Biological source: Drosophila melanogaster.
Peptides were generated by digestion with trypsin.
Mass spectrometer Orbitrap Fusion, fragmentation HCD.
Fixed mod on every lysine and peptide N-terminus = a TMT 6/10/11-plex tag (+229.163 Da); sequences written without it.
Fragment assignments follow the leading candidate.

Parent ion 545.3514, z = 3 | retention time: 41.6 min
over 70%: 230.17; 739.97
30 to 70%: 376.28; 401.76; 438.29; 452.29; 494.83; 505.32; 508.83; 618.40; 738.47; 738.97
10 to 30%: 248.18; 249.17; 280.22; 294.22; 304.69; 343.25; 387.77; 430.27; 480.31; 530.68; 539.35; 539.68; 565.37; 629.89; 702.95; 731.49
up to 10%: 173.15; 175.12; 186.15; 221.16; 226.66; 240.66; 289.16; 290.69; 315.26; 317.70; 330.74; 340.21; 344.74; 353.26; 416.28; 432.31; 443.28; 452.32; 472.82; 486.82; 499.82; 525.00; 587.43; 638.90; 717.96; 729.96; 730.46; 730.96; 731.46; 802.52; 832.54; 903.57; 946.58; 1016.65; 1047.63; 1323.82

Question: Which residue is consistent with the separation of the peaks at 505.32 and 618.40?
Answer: Between the peaks lies a gap of 113.08, matching leucine or isoleucine (L/I), for which the residue mass is 113.08.

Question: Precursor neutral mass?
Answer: 1633.032 Da, calculated as (m/z − 1.00728) × 3.

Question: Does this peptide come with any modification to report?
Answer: No, none to report.

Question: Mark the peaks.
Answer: 376.28 y1 +K, 505.32 y2 +E, 618.40 y3 +L, 731.49 y4 +I, 832.54 y5 +T, 946.58 y6 +N, 1047.63 y7 +T, 587.43 b1 +K, 294.22 b1++, 344.74 b2++ +T, 802.52 b3 +N, 401.76 b3++, 903.57 b4 +T, 452.29 b4++, 1016.65 b5 +I, 508.83 b5++, 565.37 b6++ +L, 629.89 b7++ +E, 443.28 b4-H2O++, 499.82 b5-H2O++, 539.35 precursor-H2O+++, 539.68 precursor-NH3+++, 230.17 tag ion

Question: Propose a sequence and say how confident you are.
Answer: KTNTILEK
P(correct): 99%

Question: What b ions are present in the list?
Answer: b1, b2, b3, b4, b5, b6 and b7.

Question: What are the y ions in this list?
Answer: y1, y2, y3, y4, y5, y6 and y7.

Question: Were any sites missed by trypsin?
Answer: 1 found, after K1.

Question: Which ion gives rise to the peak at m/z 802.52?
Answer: The peak at m/z 802.52 belongs to b3, i.e. the first 3 residues (KTN), charge 1+.